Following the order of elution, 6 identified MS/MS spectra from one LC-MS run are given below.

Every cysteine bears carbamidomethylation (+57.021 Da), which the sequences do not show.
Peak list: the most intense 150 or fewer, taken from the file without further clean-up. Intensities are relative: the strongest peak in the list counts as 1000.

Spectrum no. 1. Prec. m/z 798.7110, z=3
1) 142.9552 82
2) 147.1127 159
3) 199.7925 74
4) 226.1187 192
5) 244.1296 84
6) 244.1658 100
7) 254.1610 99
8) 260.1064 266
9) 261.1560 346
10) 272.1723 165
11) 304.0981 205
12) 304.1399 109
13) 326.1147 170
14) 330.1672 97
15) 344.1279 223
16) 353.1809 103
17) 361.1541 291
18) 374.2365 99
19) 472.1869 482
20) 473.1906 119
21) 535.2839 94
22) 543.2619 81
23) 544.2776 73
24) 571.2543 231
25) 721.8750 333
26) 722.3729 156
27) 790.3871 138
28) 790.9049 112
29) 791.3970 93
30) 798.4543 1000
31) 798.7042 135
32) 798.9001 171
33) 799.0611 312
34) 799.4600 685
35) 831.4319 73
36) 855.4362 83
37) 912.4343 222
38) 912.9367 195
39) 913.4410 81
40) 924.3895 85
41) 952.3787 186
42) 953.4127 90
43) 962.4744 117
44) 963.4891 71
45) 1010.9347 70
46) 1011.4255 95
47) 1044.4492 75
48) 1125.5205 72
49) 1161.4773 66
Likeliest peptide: [-17.0265]-QTMQVDEHPRPQTTMEQLNK
Conf.: 90%
Competing matches: none found
Matched peaks:
- b4, 472.1869
- y2, 261.1560
- y12++, 721.8750
- int. TMQ, 361.1541
- int. MQ, 260.1064
- b5, 571.2543
- b3, 344.1279
- y15++, 912.4343
- y15++ 13C, 912.9367
- int. PQ, 226.1187
- b8, 952.3787
- b3-H2O, 326.1147
- y1, 147.1127
- y12++ 13C, 722.3729
- b4 13C, 473.1906
- int. PR, 254.1610
- y3, 374.2365
- a8, 924.3895
- y2-NH3, 244.1296
- a5, 543.2619
- y15++ 13C2, 913.4410
- b17++, 1010.9347

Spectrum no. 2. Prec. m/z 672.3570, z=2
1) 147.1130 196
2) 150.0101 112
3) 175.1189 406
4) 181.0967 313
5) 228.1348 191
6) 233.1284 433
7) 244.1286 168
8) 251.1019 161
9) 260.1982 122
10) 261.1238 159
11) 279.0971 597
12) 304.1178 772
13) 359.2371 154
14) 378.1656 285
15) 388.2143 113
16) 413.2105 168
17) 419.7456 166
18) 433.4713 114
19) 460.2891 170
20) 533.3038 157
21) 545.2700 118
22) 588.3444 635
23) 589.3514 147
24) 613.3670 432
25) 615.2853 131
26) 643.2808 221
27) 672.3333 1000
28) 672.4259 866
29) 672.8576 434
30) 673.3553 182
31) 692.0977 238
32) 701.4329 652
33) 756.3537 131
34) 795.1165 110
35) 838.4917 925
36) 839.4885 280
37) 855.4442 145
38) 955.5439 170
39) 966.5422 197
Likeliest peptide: YDVQHLQTALR
Conf.: 99%
Competing matches: none found
Matched peaks:
- y7, 838.4917
- y6, 701.4329
- y5, 588.3444
- b2, 279.0971
- y1, 175.1189
- b3, 378.1656
- y7 13C, 839.4885
- b5, 643.2808
- y8, 966.5422
- int. VQ, 228.1348
- y4, 460.2891
- y7++, 419.7456
- a2, 251.1019
- y9++, 533.3038
- y3, 359.2371
- y5 13C, 589.3514
- a5, 615.2853
- b6, 756.3537

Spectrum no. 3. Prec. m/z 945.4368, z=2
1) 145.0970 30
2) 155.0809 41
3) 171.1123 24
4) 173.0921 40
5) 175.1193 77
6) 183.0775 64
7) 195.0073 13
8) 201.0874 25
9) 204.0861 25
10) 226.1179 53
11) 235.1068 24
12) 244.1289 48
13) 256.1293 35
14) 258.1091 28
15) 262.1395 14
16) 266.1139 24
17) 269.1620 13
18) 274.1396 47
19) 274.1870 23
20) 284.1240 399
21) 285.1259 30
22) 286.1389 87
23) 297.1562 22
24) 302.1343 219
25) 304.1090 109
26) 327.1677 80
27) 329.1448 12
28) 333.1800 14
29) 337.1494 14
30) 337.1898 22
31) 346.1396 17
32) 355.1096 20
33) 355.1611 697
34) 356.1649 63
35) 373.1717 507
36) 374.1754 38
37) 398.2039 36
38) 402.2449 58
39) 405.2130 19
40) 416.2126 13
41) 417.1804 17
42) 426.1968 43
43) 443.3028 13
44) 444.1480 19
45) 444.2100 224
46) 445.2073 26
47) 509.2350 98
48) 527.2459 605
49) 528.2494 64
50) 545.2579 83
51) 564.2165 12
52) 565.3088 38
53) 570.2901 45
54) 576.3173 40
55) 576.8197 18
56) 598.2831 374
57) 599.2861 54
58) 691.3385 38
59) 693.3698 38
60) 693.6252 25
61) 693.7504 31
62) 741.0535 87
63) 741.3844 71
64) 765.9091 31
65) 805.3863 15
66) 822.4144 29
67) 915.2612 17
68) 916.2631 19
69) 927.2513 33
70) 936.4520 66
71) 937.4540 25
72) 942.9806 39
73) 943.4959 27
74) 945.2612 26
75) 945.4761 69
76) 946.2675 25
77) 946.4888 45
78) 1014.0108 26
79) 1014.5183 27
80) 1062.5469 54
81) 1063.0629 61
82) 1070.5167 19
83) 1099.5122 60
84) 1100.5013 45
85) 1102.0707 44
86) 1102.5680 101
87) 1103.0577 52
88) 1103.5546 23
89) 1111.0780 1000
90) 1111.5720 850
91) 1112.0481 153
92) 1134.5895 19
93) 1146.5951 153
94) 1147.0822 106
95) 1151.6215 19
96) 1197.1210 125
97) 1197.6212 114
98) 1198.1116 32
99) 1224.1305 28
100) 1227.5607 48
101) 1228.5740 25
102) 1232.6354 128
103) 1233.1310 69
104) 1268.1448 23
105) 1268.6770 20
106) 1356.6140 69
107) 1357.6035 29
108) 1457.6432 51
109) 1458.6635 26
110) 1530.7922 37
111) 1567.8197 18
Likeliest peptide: VADFTEQYNEQYGAVR
Conf.: 90%
Competing matches: none found
Matched peaks:
- b3, 286.1389
- y1, 175.1193
- y11, 1356.6140
- y8, 936.4520
- y9, 1099.5122
- y4, 402.2449
- y10, 1227.5607
- y5, 565.3088
- y6, 693.3698
- y7, 822.4144
- y10 13C, 1228.5740
- y8 13C, 937.4540
- b2, 171.1123
- y2, 274.1870
- y7-NH3, 805.3863

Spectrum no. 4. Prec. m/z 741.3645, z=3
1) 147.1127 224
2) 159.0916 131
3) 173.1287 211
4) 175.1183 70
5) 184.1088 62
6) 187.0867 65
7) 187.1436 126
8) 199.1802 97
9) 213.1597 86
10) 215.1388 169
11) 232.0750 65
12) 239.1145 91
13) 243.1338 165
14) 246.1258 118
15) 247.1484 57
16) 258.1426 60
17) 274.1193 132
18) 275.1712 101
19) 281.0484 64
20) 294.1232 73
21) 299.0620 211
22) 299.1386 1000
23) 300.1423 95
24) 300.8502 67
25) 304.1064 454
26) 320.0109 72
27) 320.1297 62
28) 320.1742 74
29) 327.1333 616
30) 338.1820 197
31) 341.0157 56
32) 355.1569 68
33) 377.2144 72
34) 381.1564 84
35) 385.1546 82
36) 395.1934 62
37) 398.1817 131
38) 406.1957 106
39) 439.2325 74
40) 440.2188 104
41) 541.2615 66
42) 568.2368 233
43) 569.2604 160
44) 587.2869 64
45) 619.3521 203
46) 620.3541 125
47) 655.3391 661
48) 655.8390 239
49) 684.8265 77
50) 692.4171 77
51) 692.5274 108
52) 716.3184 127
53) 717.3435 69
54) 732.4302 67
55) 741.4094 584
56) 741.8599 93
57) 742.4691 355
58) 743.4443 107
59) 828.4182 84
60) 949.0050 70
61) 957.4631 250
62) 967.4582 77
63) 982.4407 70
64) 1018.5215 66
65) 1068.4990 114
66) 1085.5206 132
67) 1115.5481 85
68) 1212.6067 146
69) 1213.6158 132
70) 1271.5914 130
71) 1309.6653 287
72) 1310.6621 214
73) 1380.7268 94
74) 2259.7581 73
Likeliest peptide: YYLELCAPPGNSDPEQLKK
Conf.: 90%
Competing matches: none found
Matched peaks:
- a2, 299.1386
- y12++, 655.3391
- b2, 327.1333
- y12, 1309.6653
- y12++ 13C, 655.8390
- int. PPGNSD, 568.2368
- y1, 147.1127
- y12 13C, 1310.6621
- b4, 569.2604
- y11, 1212.6067
- y11 13C, 1213.6158
- int. YLE, 406.1957
- b3, 440.2188
- a2 13C, 300.1423
- y13, 1380.7268
- y10, 1115.5481
- a4, 541.2615
Apparently also in the isolation window: NPWQEYNYLQK/2 at m/z 741.85, with y2 275.1712, b3 398.1817, y6 828.4182, y7 957.4631, y8 1085.5206

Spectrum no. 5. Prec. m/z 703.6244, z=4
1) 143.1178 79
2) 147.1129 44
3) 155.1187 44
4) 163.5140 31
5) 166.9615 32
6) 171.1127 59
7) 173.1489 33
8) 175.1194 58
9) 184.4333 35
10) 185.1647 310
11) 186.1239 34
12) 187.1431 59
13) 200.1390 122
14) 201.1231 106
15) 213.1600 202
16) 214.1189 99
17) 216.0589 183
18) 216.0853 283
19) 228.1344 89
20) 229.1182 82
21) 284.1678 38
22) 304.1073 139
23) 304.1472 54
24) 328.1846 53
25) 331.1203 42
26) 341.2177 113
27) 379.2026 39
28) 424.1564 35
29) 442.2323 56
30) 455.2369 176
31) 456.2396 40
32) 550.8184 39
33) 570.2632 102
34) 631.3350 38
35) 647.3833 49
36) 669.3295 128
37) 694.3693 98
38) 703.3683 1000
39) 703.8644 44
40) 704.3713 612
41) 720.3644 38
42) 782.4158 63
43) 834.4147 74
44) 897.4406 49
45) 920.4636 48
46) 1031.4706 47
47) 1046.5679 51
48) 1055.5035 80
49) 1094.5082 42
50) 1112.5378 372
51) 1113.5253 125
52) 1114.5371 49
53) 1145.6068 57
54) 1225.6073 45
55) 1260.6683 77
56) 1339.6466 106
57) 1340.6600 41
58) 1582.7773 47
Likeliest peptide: VLQVLHQNNVDLVNIGGTDIVDGNHK
Conf.: 99%
Competing matches: none found
Matched peaks:
- y11, 1112.5378
- a2, 185.1647
- b2, 213.1600
- y4, 455.2369
- y6, 669.3295
- int. QV-CO, 200.1390
- b3, 341.2177
- int. DL-CO, 201.1231
- y13, 1339.6466
- y5, 570.2632
- int. NV, 214.1189
- int. QV, 228.1344
- int. DL, 229.1182
- y10, 1055.5035
- int. IG-CO, 143.1178
- b11, 1260.6683
- y7, 782.4158
- int. IG, 171.1127
- int. NVDL, 442.2323
- int. VDL, 328.1846
- b9, 1046.5679
- y8, 897.4406
- y12, 1225.6073
- y1, 147.1129
- y11-H2O, 1094.5082
- y13 13C, 1340.6600
- y4 13C, 456.2396
- y2, 284.1678
- int. DGNH, 424.1564
- int. NV-CO, 186.1239

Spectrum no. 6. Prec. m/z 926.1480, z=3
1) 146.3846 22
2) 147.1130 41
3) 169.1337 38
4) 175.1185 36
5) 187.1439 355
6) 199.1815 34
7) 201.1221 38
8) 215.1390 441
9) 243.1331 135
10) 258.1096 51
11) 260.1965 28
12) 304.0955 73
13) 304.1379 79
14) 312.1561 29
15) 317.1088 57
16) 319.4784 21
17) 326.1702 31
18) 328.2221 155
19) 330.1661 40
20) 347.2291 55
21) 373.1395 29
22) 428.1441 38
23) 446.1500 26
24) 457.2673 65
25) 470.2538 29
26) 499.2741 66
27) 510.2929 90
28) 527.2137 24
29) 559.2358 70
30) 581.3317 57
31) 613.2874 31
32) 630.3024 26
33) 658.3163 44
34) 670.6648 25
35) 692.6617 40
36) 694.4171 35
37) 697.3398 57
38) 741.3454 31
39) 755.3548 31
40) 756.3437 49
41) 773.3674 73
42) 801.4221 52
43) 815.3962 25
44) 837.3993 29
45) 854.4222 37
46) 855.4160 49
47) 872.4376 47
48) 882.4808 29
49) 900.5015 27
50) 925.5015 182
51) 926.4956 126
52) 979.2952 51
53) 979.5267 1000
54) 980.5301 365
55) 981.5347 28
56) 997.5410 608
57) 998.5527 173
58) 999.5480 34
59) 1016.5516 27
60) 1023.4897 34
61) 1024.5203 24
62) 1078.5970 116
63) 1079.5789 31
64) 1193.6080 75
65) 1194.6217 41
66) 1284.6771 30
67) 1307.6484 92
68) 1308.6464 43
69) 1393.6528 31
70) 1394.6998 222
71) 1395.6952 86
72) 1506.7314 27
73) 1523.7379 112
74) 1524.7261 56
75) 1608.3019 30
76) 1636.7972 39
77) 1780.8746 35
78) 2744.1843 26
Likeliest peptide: GAEIVADTFRDFAVSTVPVTSTSHLR
Conf.: 90%
Competing matches: none found
Matched peaks:
- y9-H2O, 979.5267
- y9, 997.5410
- y9-H2O 13C, 980.5301
- y9 13C, 998.5527
- y10-H2O, 1078.5970
- y9++, 499.2741
- b13++, 697.3398
- y7, 801.4221
- b3, 258.1096
- y1, 175.1185
- y9 13C2, 999.5480
- b13, 1393.6528
- y10-NH3, 1079.5789
- y12, 1284.6771
- b5, 470.2538
- y8-H2O, 882.4808
- y9-H2O 13C2, 981.5347
- y8, 900.5015

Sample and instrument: Taxon: Bos taurus. Conditions of this sample: material: anterior pituitary; treatment: high plane of nutrition; time: 21 weeks of age. The digest was prepared with trypsin. Peptides were fragmented with HCD and the spectra were recorded on Q Exactive HF.